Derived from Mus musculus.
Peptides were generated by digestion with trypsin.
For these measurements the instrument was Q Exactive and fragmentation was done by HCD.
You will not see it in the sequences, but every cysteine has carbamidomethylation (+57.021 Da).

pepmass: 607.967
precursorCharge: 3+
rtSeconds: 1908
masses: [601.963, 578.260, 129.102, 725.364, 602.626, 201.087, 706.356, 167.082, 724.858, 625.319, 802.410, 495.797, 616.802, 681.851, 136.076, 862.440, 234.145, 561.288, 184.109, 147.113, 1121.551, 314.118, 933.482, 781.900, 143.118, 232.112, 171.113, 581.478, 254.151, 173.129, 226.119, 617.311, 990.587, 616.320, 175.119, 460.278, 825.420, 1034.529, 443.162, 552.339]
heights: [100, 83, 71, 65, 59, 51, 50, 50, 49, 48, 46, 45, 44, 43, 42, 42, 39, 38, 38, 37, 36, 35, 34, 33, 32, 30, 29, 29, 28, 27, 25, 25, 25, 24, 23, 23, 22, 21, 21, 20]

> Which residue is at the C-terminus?
Lysine, K.

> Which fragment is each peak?
y_1-H2O = 129.102, y_1 = 147.113, internal AE = 201.087, a_2 = 232.112, y_2 = 234.145, b_3-NH3 = 314.118, b_4-NH3 = 443.162, y_11++ = 561.288, y_5 = 578.260, parent-H2O+++ = 601.963, y_12-H2O++ = 616.320, y_12-NH3++ = 616.802, y_12++ = 625.319, y_13++ = 681.851, y_6 = 706.356, y_15++ = 781.900, y_8 = 862.440, y_9 = 933.482, y_10 = 1034.529, y_11 = 1121.551

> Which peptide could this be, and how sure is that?
QMAEIQSTAGVKPSCSK, very strong, 99%

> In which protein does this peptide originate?
Neurexin-1 (Nrxn1, Q9CS84), residues 665 to 681.

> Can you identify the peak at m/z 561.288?
m/z 561.288 is identified as y_11++, representing the last 11 residues (STAGVKPSCSK), charge 2+.

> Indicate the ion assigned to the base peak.
m/z 601.963 = parent-H2O+++; the whole peptide after loss of water.